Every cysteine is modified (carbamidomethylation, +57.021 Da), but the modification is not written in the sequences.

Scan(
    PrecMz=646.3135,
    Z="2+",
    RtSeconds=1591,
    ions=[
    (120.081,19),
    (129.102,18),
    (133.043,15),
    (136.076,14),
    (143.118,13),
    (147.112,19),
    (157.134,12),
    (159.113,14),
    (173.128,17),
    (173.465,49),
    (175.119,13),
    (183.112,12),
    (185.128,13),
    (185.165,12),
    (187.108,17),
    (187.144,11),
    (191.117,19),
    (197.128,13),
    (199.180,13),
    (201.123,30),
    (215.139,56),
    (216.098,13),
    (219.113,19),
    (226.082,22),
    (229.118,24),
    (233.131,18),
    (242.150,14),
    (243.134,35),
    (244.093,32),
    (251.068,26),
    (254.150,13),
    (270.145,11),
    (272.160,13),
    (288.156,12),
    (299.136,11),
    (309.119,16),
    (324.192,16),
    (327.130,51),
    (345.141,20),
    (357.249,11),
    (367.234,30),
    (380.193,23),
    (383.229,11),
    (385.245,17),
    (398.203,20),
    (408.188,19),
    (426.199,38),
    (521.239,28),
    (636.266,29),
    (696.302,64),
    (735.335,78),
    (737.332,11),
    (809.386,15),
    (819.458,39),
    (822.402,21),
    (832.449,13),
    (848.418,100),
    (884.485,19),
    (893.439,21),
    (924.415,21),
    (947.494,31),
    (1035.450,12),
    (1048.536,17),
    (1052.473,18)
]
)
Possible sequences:
- ENTVIVDGMGEK (confidence 99%)
Molecular formula: C53H90N14O21S
Calculated mass: 1290.6126 Da
Cleavages seen: 7 of 11
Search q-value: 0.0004
Observed mass: 1290.612 Da
Order not shown by the fragments: E1-N2, G8-E11
Peaks accounted for: 147.112: y1 | 521.239: y5 | 636.266: y6 | 735.335: y7 | 848.418: y8 | 947.494: y9 | 1048.536: y10 | 244.093: b2 | 345.141: b3 | 129.102: y1-H2O | 226.082: b2-H2O | 327.130: b3-H2O | 426.199: b4-H2O | 216.098: a2

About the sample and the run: The peptides come from proteins digested with trypsin. The peptide ions were fragmented by HCD; the mass spectrometer was Orbitrap Fusion.